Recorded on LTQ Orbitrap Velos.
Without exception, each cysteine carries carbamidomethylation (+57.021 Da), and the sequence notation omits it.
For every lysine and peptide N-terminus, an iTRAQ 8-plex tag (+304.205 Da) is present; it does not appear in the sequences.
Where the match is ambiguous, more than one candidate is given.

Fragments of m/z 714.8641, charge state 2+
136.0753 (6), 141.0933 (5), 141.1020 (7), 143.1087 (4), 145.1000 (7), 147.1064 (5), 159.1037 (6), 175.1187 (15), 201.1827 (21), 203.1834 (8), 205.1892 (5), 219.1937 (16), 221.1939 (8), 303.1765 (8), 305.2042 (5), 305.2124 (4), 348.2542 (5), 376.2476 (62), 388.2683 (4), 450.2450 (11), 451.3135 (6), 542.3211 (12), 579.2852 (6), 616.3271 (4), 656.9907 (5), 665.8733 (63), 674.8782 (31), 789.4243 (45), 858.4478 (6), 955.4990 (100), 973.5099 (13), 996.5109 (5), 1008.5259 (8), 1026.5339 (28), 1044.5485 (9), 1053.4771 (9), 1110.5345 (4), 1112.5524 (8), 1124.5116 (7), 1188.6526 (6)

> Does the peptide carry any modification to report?
Yes. To be listed: phosphorylation on S3.

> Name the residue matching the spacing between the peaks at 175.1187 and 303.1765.
gap=128.0578; residue=glutamine (Q); residue mass=128.0586

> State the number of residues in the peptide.
9 residues.

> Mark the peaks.
y1+ = 175.12, y2+ = 303.18, y3+ = 450.25, y4+ = 579.29, y6+ = 789.42, y8+ = 1053.48, b1+ = 376.25, y7-H3PO4+ = 858.45, y8-H3PO4+ = 955.50, b3-H3PO4+ = 542.32, a1+ = 348.25, prec-H3PO4++ = 665.87, cleaved tag = 305.21

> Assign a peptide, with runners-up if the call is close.
1) APS[+79.9663]PLEFQR (very high, 99%)